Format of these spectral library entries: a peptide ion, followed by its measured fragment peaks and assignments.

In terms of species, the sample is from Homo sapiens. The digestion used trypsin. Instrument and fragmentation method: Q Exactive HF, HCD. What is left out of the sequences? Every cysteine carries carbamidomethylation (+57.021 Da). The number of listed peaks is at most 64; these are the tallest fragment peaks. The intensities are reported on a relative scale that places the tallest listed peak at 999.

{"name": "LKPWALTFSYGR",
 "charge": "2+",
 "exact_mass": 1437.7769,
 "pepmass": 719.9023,
 "mass_to_charge": [101.0721, 102.0554, 110.0725, 120.0816, 125.0716, 129.1031, 130.0868, 131.0824, 136.0765, 143.1187, 147.1138, 158.0929, 159.0940, 167.0908, 171.1128, 175.1199, 183.1493, 185.1653, 201.1240, 213.0875, 213.1618, 215.1429, 219.1477, 226.1177, 233.1665, 242.1496, 242.1900, 243.1353, 244.1690, 247.1475, 254.1527, 256.1449, 272.1634, 284.1402, 338.1855, 355.1790, 371.1965, 468.2538, 482.2352, 517.2888, 574.3171, 599.3112, 610.3117, 629.3045, 662.3413, 662.6486, 699.3273, 711.3727, 730.3577, 744.4321, 812.4034, 843.4425, 848.4484, 855.4560, 873.4726, 911.4772, 914.4779, 1040.5238, 1100.5564, 1129.6194, 1168.5770, 1197.6196, 1198.6003, 1199.6185],
 "int": [121, 79, 151, 404, 81, 999, 70, 65, 200, 141, 141, 64, 86, 54, 77, 206, 51, 142, 68, 56, 163, 78, 80, 80, 52, 63, 63, 61, 256, 91, 57, 188, 64, 245, 52, 184, 57, 58, 77, 54, 59, 246, 54, 113, 95, 83, 65, 56, 223, 80, 94, 191, 55, 51, 74, 80, 427, 101, 165, 82, 196, 470, 307, 52],
 "label": ["", "", "", "imm(F)", "", "", "", "", "imm(Y)", "", "", "y1-NH3", "imm(W)", "", "", "y1", "", "", "", "", "", "", "", "", "", "", "b2", "", "", "", "", "", "", "", "", "int(PWA)", "", "", "y4", "", "", "y10^2+", "", "y5", "", "", "", "", "y6", "", "", "y7", "", "", "", "", "y8", "", "y9", "", "", "y10", "", ""]}
Confidence in the match: 0.98